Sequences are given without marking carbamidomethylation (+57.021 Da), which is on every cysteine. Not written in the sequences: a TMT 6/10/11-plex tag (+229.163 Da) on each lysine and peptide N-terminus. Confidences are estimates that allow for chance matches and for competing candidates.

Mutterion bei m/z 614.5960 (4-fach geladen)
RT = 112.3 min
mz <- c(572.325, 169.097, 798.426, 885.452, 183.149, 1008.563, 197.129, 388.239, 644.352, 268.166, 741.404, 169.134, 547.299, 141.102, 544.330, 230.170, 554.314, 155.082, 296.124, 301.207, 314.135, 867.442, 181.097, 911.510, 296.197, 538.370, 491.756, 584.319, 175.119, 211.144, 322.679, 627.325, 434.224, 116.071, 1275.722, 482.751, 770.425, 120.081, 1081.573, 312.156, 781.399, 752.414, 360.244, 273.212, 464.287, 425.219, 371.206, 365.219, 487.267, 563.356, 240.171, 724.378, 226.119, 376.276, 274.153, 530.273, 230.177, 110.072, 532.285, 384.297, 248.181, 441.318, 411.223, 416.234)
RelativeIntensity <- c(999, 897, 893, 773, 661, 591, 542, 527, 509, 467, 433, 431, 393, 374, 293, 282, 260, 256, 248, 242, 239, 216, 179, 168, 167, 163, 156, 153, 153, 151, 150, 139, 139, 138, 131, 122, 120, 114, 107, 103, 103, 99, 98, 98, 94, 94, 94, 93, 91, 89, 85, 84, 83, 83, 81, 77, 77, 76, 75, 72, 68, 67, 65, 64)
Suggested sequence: ASPSPTDPVVPAVPIGPPPAGFR [0.99]
Theoretical neutral mass: 2454.3474 Da
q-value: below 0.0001
Organism: Homo sapiens
Precursor neutral mass: 2454.355 Da
Order not fixed by the main ion series: P3-S4, P5-T6, P8-V9, P11-A12, P19-F22
Ions assigned: 120.081 (imm(F)) | 141.102 (internal PA-CO) | 155.082 (internal GP) | 169.097 (internal PA) | 169.134 (internal PV-CO) | 175.119 (y1) | 183.149 (internal PI-CO) | 197.129 (internal PV) | 211.144 (internal PI) | 226.119 (internal PAG) | 230.170 (intact tag) | 268.166 (internal VPA) | 273.212 (a1) | 274.153 (y5++) | 296.124 (internal PTD-H2O) | 296.197 (internal PVV) | 301.207 (b1) | 312.156 (internal DPV) | 314.135 (internal PTD) | 322.679 (y6++) | 360.244 (a2) | 365.219 (internal PAVP) | 371.206 (y7++) | 388.239 (b2) | 411.223 (internal DPVV) | 464.287 (internal PVVPA) | 530.273 (y5-NH3) | 544.330 (a4) | 547.299 (y5) | 554.314 (y11++) | 563.356 (internal PVVPAV) | 572.325 (b4) | 627.325 (y6-NH3) | 644.352 (y6) | 724.378 (y7-NH3) | 741.404 (y7) | 752.414 (b6-H2O) | 770.425 (b6) | 781.399 (y8-NH3) | 798.426 (y8) | 867.442 (b7-H2O) | 885.452 (b7) | 911.510 (y9) | 1008.563 (y10) | 1081.573 (b9) | 1275.722 (y13)

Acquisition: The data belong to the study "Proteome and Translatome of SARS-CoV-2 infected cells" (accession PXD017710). The sample was obtained from Homo sapiens. The enzyme used for digestion was trypsin. Fragmentation by HCD; spectra measured on Q Exactive HF.